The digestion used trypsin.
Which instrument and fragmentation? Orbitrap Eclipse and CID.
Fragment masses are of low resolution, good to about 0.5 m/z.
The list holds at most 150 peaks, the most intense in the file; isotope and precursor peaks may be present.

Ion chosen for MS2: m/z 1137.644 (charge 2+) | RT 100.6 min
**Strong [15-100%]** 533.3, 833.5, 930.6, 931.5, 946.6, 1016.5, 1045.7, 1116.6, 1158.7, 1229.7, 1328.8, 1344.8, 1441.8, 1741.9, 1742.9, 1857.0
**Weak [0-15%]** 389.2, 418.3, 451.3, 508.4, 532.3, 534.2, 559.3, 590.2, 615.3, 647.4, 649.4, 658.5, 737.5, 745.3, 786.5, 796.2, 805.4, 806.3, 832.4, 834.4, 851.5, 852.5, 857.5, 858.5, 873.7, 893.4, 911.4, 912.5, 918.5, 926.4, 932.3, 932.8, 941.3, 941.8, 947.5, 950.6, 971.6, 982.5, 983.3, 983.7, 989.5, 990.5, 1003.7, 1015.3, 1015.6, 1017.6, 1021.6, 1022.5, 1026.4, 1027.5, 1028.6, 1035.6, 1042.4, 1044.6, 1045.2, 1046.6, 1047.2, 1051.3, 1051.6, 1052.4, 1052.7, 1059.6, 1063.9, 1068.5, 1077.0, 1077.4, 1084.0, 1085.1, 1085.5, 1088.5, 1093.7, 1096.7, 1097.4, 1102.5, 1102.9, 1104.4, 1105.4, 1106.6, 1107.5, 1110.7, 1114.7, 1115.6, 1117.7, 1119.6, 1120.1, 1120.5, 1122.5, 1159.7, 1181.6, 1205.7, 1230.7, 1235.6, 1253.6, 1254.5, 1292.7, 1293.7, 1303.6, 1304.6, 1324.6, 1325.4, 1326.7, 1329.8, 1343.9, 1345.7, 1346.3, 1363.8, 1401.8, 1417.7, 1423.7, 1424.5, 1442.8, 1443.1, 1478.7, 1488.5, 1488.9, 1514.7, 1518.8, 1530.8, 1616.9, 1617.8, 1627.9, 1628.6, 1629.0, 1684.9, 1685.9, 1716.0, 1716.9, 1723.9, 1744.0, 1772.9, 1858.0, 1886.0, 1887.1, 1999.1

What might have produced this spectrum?
1) (tmtpro)-LDGGWIVLADGSQVGILTR: secure

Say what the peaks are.
y3 = 389.2, y5 = 559.3, y6 = 658.5, y7 = 786.5, y9 = 930.6, y11 = 1116.6, y12 = 1229.7, y13 = 1328.8, y14 = 1441.8, y15 = 1627.9, y16 = 1684.9, y17 = 1741.9, y18 = 1857.0, b1 = 418.3, b2 = 533.3, b4 = 647.4, b5 = 833.5, b6 = 946.6, b8 = 1158.7, b10 = 1344.8, b11 = 1401.8, b12 = 1488.9, b13 = 1616.9, b14 = 1716.0, b15 = 1772.9, b16 = 1886.0, b17 = 1999.1, y9-H2O = 912.5, y17-H2O = 1723.9, b10-H2O = 1326.7, a5 = 805.4, a6 = 918.5, b7 or y10 = 1045.7, b2 13C = 534.2, b5 13C = 834.4, y9 13C = 931.5, b6 13C = 947.5, y11 13C = 1117.7, b8 13C = 1159.7, y12 13C = 1230.7, y13 13C = 1329.8, b10 13C = 1345.7, y14 13C = 1442.8, b13 13C = 1617.8, y16 13C = 1685.9, b14 13C = 1716.9, y17 13C = 1742.9, y18 13C = 1858.0, b16 13C = 1887.1

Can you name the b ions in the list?
b1, b2, b4, b5, b6, b8, b10, b11, b12, b13, b14, b15, b16 and b17.

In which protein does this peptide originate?
Serine/threonine protein kinase (KY5_1661, A0A291Q4Q8), residues 184 to 202.

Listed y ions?
y3, y5, y6, y7, y9, y11, y12, y13, y14, y15, y16, y17 and y18.

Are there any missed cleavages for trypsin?
Missed sites: 0.